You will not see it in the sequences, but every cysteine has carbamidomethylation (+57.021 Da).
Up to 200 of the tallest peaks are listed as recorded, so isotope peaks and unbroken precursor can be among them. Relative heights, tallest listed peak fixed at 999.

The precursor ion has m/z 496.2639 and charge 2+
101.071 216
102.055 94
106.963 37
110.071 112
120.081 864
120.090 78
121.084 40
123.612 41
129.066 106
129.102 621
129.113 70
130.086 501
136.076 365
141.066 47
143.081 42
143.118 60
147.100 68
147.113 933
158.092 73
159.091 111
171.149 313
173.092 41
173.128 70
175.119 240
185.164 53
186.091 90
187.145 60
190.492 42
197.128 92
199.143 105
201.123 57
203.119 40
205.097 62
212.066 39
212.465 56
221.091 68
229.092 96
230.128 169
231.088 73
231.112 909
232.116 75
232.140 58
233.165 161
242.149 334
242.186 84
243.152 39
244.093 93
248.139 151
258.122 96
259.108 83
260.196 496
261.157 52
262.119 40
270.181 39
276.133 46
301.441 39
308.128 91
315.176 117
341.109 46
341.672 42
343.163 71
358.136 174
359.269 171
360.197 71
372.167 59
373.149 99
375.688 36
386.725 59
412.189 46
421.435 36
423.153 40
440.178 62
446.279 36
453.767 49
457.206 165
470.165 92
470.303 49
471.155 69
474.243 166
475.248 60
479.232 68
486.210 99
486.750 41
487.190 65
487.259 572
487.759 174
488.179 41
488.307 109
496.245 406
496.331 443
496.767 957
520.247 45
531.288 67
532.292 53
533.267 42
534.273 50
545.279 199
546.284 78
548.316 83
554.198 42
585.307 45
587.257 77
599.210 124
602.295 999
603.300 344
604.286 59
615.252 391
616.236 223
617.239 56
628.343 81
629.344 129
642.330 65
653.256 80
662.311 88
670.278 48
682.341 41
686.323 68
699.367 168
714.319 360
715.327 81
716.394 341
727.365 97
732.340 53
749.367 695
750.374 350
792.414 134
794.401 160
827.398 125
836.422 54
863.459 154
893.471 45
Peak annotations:
- a1, 101.071
- imm. E, 102.055
- imm. F, 120.081
- imm. F 13C, 121.084
- y1-H2O, 129.102
- y1-NH3, 130.086
- y1, 147.113
- y2-H2O, 242.186
- a2, 248.139
- b2-H2O, 258.122
- b2-NH3, 259.108
- y2, 260.196
- b2, 276.133
- internal-NEV, 343.163
- internal-NNE, 358.136
- y3, 359.269
- b3-H2O, 372.167
- b3-NH3, 373.149
- internal-NNEV, 457.206
- y4-H2O, 470.303
- b4-H2O, 486.210
- b4-NH3, 487.190
- prec-H2O^2, 487.259
- prec-H2O^2 13C, 487.759
- y4, 488.307
- b5-H2O, 615.252
- b5-NH3, 616.236
- b5-NH3 13C, 617.239
- y6-NH3, 699.367
- b6-H2O, 714.319
- b6-H2O 13C, 715.327
- y6, 716.394
- b6, 732.340
- b7-H2O, 827.398
- y7, 863.459
Rank 1: QFNNEVLK [0.99]
Mods: none
Molecular formula: C44H70N12O14
Bonds covered: 6 of 7
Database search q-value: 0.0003
Species: Mus musculus

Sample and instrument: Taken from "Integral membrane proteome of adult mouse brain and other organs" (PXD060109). Sample source (organism): Mus musculus. Recorded for this sample: genotype: wild type; material: lung; extract: integral membrane fraction (carbonate-extracted); time: adult. The digestion used trypsin.